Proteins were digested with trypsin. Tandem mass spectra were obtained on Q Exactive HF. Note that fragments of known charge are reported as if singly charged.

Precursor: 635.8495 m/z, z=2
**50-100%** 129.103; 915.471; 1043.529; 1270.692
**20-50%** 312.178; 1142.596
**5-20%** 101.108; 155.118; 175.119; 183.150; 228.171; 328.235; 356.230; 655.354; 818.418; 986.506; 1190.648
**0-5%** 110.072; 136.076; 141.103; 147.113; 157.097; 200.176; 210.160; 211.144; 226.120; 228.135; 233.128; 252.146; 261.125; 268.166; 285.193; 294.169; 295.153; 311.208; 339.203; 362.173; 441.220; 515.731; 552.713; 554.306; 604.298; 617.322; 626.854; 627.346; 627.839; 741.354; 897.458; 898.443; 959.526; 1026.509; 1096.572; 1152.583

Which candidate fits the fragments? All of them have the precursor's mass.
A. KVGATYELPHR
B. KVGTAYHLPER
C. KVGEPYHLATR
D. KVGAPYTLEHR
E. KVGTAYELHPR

The answer is D, KVGAPYTLEHR. Counting the matched b and y ions gives 11 for A, 7 for B, 7 for C, 15 for D and 7 for E.

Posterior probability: 99%
Peak annotations: {"a1": 101.108, "immonium H": 110.072, "int. VG-CO": 129.103, "immonium Y": 136.076, "int. VG": 157.097, "y1": 175.119, "a2": 200.176, "b2-H2O": 210.160, "b2-NH3": 211.144, "int. GAP": 226.120, "int. VGA": 228.135, "b2": 228.171, "int. PY-CO": 233.128, "int. PY": 261.125, "b3-NH3": 268.166, "b3": 285.193, "y2-H2O": 294.169, "y2-NH3": 295.153, "y2": 312.178, "a4": 328.235, "b4-NH3": 339.203, "b4": 356.230, "int. PYT": 362.173, "y3": 441.220, "y4": 554.306, "int. PYTLE": 604.298, "y5": 655.354, "int. PYTLEH": 741.354, "y6": 818.418, "y7-H2O": 897.458, "y7-NH3": 898.443, "y7": 915.471, "b9": 959.526, "y8": 986.506, "y9-NH3": 1026.509, "y9": 1043.529, "b10": 1096.572, "y10": 1142.596, "precursor": 1270.692}